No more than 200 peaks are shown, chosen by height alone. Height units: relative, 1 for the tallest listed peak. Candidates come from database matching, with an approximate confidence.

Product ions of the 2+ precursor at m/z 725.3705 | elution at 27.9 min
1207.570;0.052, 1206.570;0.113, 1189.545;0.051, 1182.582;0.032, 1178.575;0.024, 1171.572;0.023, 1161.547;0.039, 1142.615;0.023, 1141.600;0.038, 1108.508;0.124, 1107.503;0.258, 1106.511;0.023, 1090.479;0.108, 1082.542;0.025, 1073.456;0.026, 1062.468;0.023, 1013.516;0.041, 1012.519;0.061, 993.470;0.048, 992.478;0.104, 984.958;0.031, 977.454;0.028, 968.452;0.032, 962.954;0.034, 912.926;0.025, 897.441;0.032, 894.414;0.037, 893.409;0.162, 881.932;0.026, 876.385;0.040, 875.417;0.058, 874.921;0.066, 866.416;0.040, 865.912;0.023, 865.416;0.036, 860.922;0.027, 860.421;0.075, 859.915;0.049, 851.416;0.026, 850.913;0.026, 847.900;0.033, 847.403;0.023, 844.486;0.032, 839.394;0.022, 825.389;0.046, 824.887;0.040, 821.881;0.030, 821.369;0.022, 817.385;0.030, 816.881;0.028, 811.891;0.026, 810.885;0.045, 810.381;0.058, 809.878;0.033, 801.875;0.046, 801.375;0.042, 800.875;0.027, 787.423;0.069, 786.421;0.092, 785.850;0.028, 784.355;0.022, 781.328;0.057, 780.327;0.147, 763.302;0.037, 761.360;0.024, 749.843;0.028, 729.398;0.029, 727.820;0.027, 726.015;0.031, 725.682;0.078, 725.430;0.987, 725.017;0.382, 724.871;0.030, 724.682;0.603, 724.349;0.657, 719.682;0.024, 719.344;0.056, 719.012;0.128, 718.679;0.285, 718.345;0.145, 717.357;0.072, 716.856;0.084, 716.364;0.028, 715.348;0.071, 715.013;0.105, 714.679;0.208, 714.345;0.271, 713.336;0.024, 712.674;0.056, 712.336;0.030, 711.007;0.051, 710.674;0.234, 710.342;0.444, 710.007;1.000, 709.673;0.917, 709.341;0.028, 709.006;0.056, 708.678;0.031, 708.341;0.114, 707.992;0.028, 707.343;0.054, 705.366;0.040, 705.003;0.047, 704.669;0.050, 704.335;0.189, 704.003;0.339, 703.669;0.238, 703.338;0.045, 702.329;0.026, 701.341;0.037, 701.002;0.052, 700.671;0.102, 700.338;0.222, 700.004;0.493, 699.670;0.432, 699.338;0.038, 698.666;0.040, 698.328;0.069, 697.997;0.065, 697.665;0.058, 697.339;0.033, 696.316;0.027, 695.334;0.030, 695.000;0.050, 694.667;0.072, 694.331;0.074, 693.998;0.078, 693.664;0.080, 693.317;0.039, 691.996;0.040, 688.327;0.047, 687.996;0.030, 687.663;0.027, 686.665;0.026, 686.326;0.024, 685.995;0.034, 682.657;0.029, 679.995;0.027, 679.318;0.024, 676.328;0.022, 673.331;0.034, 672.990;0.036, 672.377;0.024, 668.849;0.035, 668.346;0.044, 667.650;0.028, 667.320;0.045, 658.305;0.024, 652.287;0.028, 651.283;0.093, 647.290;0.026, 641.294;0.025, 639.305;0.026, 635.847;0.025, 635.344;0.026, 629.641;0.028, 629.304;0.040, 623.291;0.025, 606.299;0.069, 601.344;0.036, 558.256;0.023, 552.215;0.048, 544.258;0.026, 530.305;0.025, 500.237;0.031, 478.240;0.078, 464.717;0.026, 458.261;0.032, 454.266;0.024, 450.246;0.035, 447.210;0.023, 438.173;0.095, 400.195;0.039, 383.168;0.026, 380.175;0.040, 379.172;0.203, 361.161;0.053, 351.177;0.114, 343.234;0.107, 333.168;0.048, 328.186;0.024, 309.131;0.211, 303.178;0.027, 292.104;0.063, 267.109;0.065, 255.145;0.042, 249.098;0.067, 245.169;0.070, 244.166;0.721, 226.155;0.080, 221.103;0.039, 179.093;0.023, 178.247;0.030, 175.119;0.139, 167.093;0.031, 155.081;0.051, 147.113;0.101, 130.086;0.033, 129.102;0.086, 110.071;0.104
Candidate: NH[+57.0215]ENVELVDVPK
Conf.: 0.75
Not ruled out: none
Ion assignments: 110.071 is Imm-H, 129.102 is y1-H2O, 130.086 is y1-NH3, 147.113 is y1, 226.155 is y2-H2O, 244.166 is y2, 245.169 is y2 13C, 292.104 is b2-NH3, 309.131 is b2, 328.186 is internal LVD, 343.234 is y3, 438.173 is b3, 447.210 is b7 2+, 458.261 is y4, 552.215 is b4, 623.291 is a5, 651.283 is b5, 652.287 is b5 13C, 668.346 is y11 2+, 668.849 is y11 2+ 13C, 716.364 is parent-H2O 2+, 716.856 is parent-NH3 2+, 717.357 is parent-NH3 2+ 13C, 763.302 is b6-NH3, 780.327 is b6, 781.328 is b6 13C, 865.416 is a7, 876.385 is b7-NH3, 893.409 is b7, 894.414 is b7 13C, 992.478 is b8, 1090.479 is b9-NH3, 1107.503 is b9, 1108.508 is b9 13C, 1141.600 is y10, 1178.575 is a10, 1189.545 is b10-NH3, 1206.570 is b10, 1207.570 is b10 13C

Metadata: Organism: Prevotella intermedia ATCC 25611 = DSM 20706. The sample: strain: ATCC 25611. Proteolysis: trypsin. Recorded on Orbitrap Fusion Lumos.